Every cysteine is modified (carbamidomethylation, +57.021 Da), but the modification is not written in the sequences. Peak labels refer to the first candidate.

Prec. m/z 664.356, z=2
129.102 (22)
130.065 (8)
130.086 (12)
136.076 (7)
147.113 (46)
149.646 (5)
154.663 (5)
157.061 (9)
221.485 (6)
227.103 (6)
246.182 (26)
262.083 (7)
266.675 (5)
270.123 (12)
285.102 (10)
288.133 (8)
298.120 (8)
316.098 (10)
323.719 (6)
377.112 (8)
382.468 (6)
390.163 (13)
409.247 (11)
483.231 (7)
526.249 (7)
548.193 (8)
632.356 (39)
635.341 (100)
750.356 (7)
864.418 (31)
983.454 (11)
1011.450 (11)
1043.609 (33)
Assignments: y1 +K at 147.113, y2 +V at 246.182, y9 at 1043.609, b2 +HM[+15.9949] at 285.102, b4 +LQ at 526.249, b8 at 983.454, y1-H2O at 129.102, y1-NH3 at 130.086, b6-H2O at 750.356, b7-H2O at 864.418, b8-H2O²⁺ at 483.231, prec-CH4SO²⁺ at 632.356
Top hit: HM[+15.9949]LQIENTVVK, confident, 99%
PTMs: oxidation on M2
Formula: C57H98N16O18S
Theoretical neutral mass: 1326.6966 Da
Observed mass: 1326.697 Da
Order not fixed by the main ion series: H1-M2, L3-Q4, I5-T8

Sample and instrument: Organisms in this study: Spodoptera frugiperda and Trichoplusia ni. Recorded for this sample: strain: High Five; material: cells; extract: tryptic peptides, high pH reversed-phase prefractionated; method: MaxQuant Andromeda peak list, HCD FTMS. The proteins were cleaved with trypsin. Fragment peaks have been charge-reduced to 1+ wherever their charge could be determined.